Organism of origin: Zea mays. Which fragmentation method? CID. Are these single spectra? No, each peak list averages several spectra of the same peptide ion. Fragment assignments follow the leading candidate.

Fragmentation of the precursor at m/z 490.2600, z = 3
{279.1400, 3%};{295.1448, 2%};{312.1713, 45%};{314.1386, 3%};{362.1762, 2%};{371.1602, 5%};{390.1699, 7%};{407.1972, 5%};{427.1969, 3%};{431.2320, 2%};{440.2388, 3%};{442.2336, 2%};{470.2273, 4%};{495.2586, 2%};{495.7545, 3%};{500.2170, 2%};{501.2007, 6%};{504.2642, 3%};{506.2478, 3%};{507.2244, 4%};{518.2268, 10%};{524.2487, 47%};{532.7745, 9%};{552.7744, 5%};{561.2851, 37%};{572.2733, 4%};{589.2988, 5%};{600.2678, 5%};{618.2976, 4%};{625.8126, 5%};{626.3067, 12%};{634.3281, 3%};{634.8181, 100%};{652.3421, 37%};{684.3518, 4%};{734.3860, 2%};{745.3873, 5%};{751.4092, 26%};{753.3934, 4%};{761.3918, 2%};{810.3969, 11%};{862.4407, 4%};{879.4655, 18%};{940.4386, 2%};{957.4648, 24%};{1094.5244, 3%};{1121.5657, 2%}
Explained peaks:
m/z 295.1448: y2-17
m/z 312.1713: y2
m/z 314.1386: GQQ internal
m/z 371.1602: GGQQ internal
m/z 390.1699: FGGQ internal
m/z 427.1969: y3
m/z 431.2320: y7-18^2
m/z 440.2388: y7^2
m/z 495.2586: y8-18^2
m/z 495.7545: y8-17^2
m/z 504.2642: y8^2
m/z 507.2244: y4-17
m/z 524.2487: y4
m/z 532.7745: y9^2
m/z 552.7744: y10-17^2
m/z 561.2851: y10^2
m/z 572.2733: b6-18
m/z 625.8126: y11-18^2
m/z 626.3067: y11-17^2
m/z 634.3281: y5-18
m/z 634.8181: y11^2
m/z 652.3421: y5
m/z 684.3518: y12^2
m/z 734.3860: y6-17
m/z 751.4092: y6
m/z 862.4407: y7-17
m/z 879.4655: y7
m/z 1121.5657: y10
Plausible peptides:
* TVFGGQQVKPDHR (99%)
Modifications: none
Calculated monoisotopic mass: 1467.7583 Da
Intensity explained: 79%
Backbone bonds with an ion: 11 of 12
Order taken from the database: H12-R13